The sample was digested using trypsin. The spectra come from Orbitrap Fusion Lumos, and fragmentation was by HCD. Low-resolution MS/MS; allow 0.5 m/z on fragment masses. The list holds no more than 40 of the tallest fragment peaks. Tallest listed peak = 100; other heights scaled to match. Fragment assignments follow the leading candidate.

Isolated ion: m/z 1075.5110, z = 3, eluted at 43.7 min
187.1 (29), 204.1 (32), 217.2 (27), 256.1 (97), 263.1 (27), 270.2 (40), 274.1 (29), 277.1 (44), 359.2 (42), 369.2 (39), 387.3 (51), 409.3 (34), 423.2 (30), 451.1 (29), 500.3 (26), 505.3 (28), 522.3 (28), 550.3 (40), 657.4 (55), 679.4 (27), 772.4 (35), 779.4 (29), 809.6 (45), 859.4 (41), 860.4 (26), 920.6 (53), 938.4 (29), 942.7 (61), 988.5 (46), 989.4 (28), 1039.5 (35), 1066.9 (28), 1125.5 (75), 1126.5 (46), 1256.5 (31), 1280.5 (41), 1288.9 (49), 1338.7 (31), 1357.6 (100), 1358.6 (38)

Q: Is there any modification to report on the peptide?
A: The answer is no.

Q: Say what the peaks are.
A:
m/z 409.3: y3 +SFR
m/z 657.4: y5 +TF
m/z 772.4: y6 +D
m/z 859.4: y7 +S
m/z 988.5: y8 +E
m/z 1125.5: y9 +H
m/z 1256.5: y10 +M
m/z 1357.6: y11 +T
m/z 679.4: y11 2+
m/z 779.4: y13 2+ +TV
m/z 1288.9: y22 2+
m/z 187.1: b2 +VS
m/z 274.1: b3 +S
m/z 387.3: b4 +L
m/z 550.3: b5 +Y
m/z 256.1: b3-H2O
m/z 369.2: b4-H2O
m/z 522.3: a5
m/z 860.4: y7 M+1
m/z 989.4: y8 M+1
m/z 1126.5: y9 M+1
m/z 1358.6: y11 M+1

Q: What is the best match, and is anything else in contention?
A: VSSLYVGSELLNFEETVTMHESDTFSFR, 0.99

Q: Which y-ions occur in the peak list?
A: y3, y5, y6, y7, y8, y9, y10, y11, y13 and y22.

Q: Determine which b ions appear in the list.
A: b2, b3, b4 and b5.